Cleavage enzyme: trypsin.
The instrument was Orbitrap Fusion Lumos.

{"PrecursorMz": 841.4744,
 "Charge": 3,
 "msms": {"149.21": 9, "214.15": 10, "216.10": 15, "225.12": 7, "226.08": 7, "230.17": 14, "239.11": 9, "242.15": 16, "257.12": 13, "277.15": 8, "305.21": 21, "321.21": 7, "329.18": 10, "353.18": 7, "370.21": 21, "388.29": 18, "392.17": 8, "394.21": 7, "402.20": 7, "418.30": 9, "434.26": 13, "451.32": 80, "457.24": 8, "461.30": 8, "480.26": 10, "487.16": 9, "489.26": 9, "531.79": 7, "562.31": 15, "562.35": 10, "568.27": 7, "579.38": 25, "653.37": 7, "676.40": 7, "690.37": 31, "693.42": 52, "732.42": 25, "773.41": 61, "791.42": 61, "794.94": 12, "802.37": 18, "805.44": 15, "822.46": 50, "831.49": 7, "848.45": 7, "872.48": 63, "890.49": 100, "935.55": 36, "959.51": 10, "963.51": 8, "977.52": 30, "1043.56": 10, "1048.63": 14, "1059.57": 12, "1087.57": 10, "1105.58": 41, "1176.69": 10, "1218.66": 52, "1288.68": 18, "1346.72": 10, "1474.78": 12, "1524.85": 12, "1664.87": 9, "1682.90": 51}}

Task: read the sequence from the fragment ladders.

In neutral form, the 3+ precursor at m/z 841.4744 has a mass of 2521.401 Da.

y ladder, starting at 19.018 for water plus a proton, read from the C-terminus:
y1 451.32: +432.30 = K(+304.21)
y2 579.38: +128.06 = Q
y3 693.42: +114.04 = N
y4 822.46: +129.04 = E
y5 935.55: +113.09 = L/I
y6 1048.63: +113.08 = L/I
y7 1176.69: +128.06 = Q
MH+ exceeds the last y ion by 1345.72, corresponding to a stretch of undetermined residues

In the b series, reading runs from the N-terminus and begins at a proton (1.007):
b1 434.26: +433.25 = E with the terminal +304.21
b2 562.31: +128.05 = Q
b3 690.37: +128.06 = Q
b4 791.42: +101.05 = T
b5 890.49: +99.07 = V
b6 977.52: +87.03 = S
b7 1105.58: +128.06 = Q
b8 1218.66: +113.08 = L/I
b9 1346.72: +128.06 = Q
b10 1474.78: +128.06 = Q

So the match is (tmtpro)-EQQTVSQLQQLLENQK(tmtpro), and its mass works out to 2521.400 Da. The mass differences alone cannot distinguish L from I.

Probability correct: 99%
Ions assigned: 214.15 (internal QL-CO) | 216.10 (internal SQ) | 242.15 (internal QL) | 257.12 (internal QQ) | 305.21 (tag ion) | 329.18 (internal QTV) | 370.21 (internal QLQ) | 434.26 (b1) | 451.32 (y1) | 457.24 (internal QQTV) | 562.31 (b2) | 562.35 (y2-NH3) | 579.38 (y2) | 676.40 (y3-NH3) | 690.37 (b3) | 693.42 (y3) | 773.41 (b4-H2O) | 791.42 (b4) | 805.44 (y4-NH3) | 822.46 (y4) | 872.48 (b5-H2O) | 890.49 (b5) | 935.55 (y5) | 959.51 (b6-H2O) | 977.52 (b6) | 1048.63 (y6) | 1087.57 (b7-H2O) | 1105.58 (b7) | 1176.69 (y7) | 1218.66 (b8) | 1346.72 (b9) | 1474.78 (b10)